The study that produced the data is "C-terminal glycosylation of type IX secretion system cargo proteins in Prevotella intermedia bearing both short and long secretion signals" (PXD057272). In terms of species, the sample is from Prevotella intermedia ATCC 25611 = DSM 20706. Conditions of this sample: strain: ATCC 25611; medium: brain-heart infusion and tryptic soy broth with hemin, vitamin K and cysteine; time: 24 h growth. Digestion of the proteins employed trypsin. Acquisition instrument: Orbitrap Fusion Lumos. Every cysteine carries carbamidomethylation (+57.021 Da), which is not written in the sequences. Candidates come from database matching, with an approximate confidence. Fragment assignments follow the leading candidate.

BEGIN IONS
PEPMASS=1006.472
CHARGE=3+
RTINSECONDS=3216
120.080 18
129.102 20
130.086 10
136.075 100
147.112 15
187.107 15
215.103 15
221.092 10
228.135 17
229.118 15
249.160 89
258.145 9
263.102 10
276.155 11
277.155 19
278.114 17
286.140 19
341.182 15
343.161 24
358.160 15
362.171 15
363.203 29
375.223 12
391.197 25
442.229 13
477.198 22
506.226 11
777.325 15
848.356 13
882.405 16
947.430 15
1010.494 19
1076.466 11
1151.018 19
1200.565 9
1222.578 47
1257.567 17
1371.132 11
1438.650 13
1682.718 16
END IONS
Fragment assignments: y1 = 147.112, y2 = 276.155, y3 = 375.223, y7 = 882.405, y8 = 1010.494, y12 = 1438.650, y14 = 1682.718, y21(2+) = 1257.567, y24(2+) = 1371.132, b2 = 277.155, b4 = 391.197, y1-H2O = 129.102, y1-NH3 = 130.086, y2-H2O = 258.145, a2 = 249.160, a4 = 363.203, internal DV-CO = 187.107, internal DV = 215.103, internal YG = 221.092, internal GGI = 228.135, internal ID = 229.118, internal FD = 263.102, internal YGG = 278.114, internal GID = 286.140, internal PDK = 341.182, internal GGID = 343.161, internal DIE = 358.160, internal DVF = 362.171, internal DVFD = 477.198, internal PDKFCE = 777.325, immonium F = 120.080, immonium Y = 136.075
Rank 1: IYGGIDVFDIEIDETDPDKFCEAVEK
Confidence: high, 90%
Molecular formula: C134H201N29O48S; Matched intensity: 83%; Bond coverage: 10 of 25; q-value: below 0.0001; Observed mass: 3016.394 Da